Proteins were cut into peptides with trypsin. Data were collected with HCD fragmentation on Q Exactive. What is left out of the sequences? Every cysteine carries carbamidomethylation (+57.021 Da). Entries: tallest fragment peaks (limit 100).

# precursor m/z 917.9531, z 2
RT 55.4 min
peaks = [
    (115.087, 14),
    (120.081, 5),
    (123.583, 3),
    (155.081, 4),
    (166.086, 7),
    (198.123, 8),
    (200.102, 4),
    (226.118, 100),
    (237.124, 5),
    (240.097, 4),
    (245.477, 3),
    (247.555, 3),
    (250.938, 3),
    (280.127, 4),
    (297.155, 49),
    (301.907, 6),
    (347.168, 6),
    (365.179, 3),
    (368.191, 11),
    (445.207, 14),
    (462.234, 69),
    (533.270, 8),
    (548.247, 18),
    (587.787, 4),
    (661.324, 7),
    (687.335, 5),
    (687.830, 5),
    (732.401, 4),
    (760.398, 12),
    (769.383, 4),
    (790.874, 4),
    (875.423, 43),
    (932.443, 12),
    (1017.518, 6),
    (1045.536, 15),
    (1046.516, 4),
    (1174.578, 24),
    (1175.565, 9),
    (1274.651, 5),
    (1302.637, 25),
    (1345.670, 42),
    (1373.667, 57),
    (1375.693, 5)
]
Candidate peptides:
- FREDIVDGLEQAPQAF - confident
PTMs: none
Chemical formula: C82H123N21O27
Backbone bonds with an ion: 12 of 15
Precursor neutral mass: 1833.892 Da
Specificity: one end was not made by the enzyme
Residues the ladder does not order: F1-D4
Fragment ions:
166.086,y1
237.124,y2
365.179,y3
462.234,y4
533.270,y5
548.247,b4
661.324,b5
760.398,b6
875.423,b7
932.443,b8
1045.536,b9
1174.578,b10
587.787,b10^2+
1302.637,b11
1373.667,b12
687.335,b12^2+
347.168,y3-H2O
445.207,y4-NH3
790.874,b14-H2O^2+
732.401,a6
1345.670,a12
198.123,int. PQ-CO
200.102,int. QA
226.118,int. PQ
297.155,int. QAP
368.191,int. APQA
120.081,imm(F)